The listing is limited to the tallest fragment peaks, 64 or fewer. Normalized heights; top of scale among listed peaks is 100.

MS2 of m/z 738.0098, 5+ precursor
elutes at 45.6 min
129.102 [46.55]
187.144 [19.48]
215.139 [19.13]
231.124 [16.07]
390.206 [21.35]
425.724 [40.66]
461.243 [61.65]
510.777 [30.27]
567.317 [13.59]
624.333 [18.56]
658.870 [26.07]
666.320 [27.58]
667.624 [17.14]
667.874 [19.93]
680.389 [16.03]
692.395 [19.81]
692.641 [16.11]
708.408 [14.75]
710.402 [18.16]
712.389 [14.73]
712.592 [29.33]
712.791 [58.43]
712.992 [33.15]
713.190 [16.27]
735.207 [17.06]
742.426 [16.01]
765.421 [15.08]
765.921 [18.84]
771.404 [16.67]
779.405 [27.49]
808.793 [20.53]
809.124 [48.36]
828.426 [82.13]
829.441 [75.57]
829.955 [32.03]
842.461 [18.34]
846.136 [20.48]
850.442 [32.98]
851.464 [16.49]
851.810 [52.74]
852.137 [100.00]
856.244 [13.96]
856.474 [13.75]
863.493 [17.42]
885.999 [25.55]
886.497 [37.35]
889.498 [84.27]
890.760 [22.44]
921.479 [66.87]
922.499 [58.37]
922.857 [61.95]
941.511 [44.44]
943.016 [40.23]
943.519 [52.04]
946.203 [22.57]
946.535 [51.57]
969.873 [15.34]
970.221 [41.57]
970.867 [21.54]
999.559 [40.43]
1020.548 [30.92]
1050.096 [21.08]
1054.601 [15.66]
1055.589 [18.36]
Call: KHAEEALAAVLESIKEGVQESGKVQIIGFGTFATK
Chance of being right: 90%
Modified residues: none; Molecular formula: C165H269N43O52; Error: +10.8 ppm; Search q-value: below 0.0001; From protein: HU family DNA-binding protein (CXU22_00845, A0A2N8HH14); Position in protein: 21-55; Species: Akkermansia muciniphila; Precursor neutral mass: 3685.013 Da; Order taken from the database: K1-A6, L11-Q25, T31-K35
Labelled peaks:
mz,ion
567.317,y_5
624.333,y_6
771.404,y_7
828.426,y_8
941.511,y_9
1054.601,y_10
969.873,y_28+++
666.320,b_6
779.405,b_7
390.206,b_7++
850.442,b_8
425.724,b_8++
921.479,b_9
461.243,b_9++
1020.548,b_10
510.777,b_10++
129.102,y_1-H2O
851.464,b_16-H2O++

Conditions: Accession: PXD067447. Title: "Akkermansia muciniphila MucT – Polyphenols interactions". The sample derives from Akkermansia muciniphila ATCC BAA-835. Experimental condition: strain: MucT (ATCC BAA-835); material: cells; medium: basal medium; treatment: vehicle control; time: 21 h. The proteins had been digested by trypsin. The measurements used Orbitrap Exploris 480 as the mass spectrometer and HCD for fragmentation.